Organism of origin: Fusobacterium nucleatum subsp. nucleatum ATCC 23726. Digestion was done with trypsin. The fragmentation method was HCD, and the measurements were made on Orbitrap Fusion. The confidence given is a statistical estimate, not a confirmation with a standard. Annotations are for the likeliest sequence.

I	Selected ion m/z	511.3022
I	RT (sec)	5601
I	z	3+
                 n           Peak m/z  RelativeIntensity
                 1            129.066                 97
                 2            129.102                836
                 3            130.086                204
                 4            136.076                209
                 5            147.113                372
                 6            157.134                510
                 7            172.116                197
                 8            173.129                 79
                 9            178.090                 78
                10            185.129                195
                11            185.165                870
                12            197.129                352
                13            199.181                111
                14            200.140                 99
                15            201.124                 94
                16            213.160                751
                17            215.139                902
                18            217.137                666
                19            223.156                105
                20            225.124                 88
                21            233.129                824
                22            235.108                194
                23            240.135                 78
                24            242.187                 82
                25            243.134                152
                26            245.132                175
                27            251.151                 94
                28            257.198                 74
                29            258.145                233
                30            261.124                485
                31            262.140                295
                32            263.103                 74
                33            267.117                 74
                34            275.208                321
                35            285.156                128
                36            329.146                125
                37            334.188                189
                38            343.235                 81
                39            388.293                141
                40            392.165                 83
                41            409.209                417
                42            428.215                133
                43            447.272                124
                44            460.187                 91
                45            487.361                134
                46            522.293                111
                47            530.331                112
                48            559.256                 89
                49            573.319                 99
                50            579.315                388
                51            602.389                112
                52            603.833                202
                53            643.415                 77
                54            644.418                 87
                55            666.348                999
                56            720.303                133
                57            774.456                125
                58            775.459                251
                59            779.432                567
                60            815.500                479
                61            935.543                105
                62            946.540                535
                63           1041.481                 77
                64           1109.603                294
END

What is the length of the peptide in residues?
Peptide length = 14 residues.

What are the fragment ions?
147.113 [y1], 275.208 [y2], 388.293 [y3], 487.361 [y4], 602.389 [y5], 815.500 [y8], 946.540 [y9], 1109.603 [y10], 603.833 [y11^2], 213.160 [b2], 129.102 [y1-18], 130.086 [y1-17], 257.198 [y2-18], 185.165 [a2], 329.146 [GGVD internal], 392.165 [PYM internal], 136.076 [Imm-Y]

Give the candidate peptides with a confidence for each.
VLIPYMGGVDVIKK 0.99

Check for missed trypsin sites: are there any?
1, located after K13.

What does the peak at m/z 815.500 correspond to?
The peak at m/z 815.500 comes from y8, that is, the last 8 residues (GGVDVIKK), charge 1+.

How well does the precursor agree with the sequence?
The calculated value is m/z 511.3021, and the resulting error is +0.3 ppm.